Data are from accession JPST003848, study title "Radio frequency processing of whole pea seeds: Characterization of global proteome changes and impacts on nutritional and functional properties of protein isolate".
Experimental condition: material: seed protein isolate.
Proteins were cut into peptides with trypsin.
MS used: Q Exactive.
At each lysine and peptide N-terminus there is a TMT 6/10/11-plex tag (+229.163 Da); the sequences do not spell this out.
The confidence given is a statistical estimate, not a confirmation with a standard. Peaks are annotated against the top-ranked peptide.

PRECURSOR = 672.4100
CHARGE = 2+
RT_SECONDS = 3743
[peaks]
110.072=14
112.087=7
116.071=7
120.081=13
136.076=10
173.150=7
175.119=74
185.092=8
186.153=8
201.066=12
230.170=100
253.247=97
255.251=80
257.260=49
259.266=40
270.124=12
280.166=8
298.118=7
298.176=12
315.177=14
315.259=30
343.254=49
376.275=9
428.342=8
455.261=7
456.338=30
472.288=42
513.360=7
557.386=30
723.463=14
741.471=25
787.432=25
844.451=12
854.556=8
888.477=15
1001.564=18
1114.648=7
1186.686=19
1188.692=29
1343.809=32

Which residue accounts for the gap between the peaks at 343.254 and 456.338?
The gap equals 113.084 and corresponds to leucine or isoleucine (L/I), which has a residue mass of 113.084.

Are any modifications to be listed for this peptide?
Nope.

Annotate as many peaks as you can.
Imm-R-17	112.087
y1	175.119
intact tag	230.170
int PSI-18	280.166
int PSI	298.176
a1	315.259
b1	343.254
a2	428.342
b2	456.338
b3	557.386
b5-18	723.463
b5	741.471
y7	787.432
b6	854.556
y8	888.477
y9	1001.564
p	1343.809

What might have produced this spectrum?
LITPSILSDR
Certainty: 0.99

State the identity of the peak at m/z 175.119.
The ion observed at m/z 175.119 is y1. It represents the last residue (R), charge 1+.

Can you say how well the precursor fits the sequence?
Against the calculated m/z of 672.4084, the error is +2.3 ppm.

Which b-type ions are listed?
b1, b2, b3, b5 and b6.

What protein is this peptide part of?
40S ribosomal protein S25 (KIW84_074245, A0A9D4VRT7, Pisum sativum), residues 60 to 69.